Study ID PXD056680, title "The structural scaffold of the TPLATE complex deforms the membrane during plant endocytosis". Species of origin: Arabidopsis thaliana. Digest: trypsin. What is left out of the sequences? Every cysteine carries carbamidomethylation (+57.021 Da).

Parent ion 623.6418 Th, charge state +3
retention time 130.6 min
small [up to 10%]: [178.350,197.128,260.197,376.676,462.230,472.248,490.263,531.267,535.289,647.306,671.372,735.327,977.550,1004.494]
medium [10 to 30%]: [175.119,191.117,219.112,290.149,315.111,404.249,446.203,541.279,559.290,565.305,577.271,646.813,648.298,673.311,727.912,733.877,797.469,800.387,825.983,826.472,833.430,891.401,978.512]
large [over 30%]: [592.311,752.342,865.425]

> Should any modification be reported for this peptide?
Negative.

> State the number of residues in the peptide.
18 residues.

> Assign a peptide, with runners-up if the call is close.
- FAALSSPGCIICGMGSIK (99%)

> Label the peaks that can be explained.
191.117 [a2] | 219.112 [b2] | 260.197 [y2] | 290.149 [b3] | 315.111 [int. PGC] | 376.676 [y7++] | 404.249 [y4] | 490.263 [b5] | 535.289 [y5] | 541.279 [int. PGCII] | 559.290 [b6-H2O] | 592.311 [y6] | 646.813 [y12++] | 752.342 [y7] | 865.425 [y8] | 891.401 [b9] | 978.512 [y9] | 1004.494 [b10]

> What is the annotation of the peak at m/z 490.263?
The ion b5 gives the peak at m/z 490.263; it corresponds to the first 5 residues (FAALS), charge 1+.